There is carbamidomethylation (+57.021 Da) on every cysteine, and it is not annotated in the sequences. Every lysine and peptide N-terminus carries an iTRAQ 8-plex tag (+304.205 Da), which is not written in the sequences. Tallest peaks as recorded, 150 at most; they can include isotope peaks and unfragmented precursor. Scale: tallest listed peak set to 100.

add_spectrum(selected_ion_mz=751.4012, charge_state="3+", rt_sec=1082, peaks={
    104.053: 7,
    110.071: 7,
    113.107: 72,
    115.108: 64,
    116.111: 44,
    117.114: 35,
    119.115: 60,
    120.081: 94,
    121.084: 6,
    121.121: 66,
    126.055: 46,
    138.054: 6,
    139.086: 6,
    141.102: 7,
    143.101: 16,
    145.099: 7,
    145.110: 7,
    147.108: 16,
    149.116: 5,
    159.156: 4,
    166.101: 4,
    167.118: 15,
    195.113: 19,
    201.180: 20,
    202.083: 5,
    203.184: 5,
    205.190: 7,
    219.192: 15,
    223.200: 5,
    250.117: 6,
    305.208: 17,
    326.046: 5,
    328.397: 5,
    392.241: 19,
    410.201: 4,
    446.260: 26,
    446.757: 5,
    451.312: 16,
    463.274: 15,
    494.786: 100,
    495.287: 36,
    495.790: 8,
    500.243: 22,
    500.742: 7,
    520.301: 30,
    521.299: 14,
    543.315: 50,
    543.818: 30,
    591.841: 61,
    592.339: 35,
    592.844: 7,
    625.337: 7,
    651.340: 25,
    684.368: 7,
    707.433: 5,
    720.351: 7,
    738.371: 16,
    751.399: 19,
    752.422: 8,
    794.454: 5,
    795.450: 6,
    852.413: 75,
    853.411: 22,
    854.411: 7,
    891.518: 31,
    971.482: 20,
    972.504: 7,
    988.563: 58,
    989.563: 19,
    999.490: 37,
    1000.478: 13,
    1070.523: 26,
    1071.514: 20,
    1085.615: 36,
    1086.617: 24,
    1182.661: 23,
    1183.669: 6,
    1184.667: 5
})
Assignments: imm(M) (104.053); reporter (113.107); reporter (115.108); reporter (116.111); reporter (117.114); reporter (119.115); reporter (121.121); int. PP-28 (167.118); int. PP (195.113); int. SN (202.083); b1 (392.241); int. PPSQ (410.201); y5^2 (446.260); y5^2+i (446.757); y1 (451.312); b2 (463.274); y6^2 (494.786); y6^2+i (495.287); y6^2+2i (495.790); b3 (520.301); b3+i (521.299); y7^2 (543.315); y7^2+i (543.818); y8^2 (591.841); y8^2+i (592.339); y8^2+2i (592.844); b4 (651.340); y3 (707.433); b5-18 (720.351); b5 (738.371); p^3 (751.399); y4 (794.454); b6 (852.413); b6+i (853.411); b6+2i (854.411); y5 (891.518); a7 (971.482); y6 (988.563); y6+i (989.563); b7 (999.490); b8 (1070.523); y7 (1085.615); y7+i (1086.617); y8 (1182.661); y8+i (1183.669); y8+2i (1184.667)
Hits:
1) SAGMSNFAPPPPSQQK - 99%
Molecular formula: C85[13C]14H158N26[15N]2O29S; Calculated monoisotopic mass: 2251.1881 Da; Precursor error: -2.8 ppm; Matched intensity: 76%; Organism: Ctenopharyngodon idella; Residues whose order the peaks leave open: none

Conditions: Digestion was done with trypsin. Spectrometer: Q Exactive.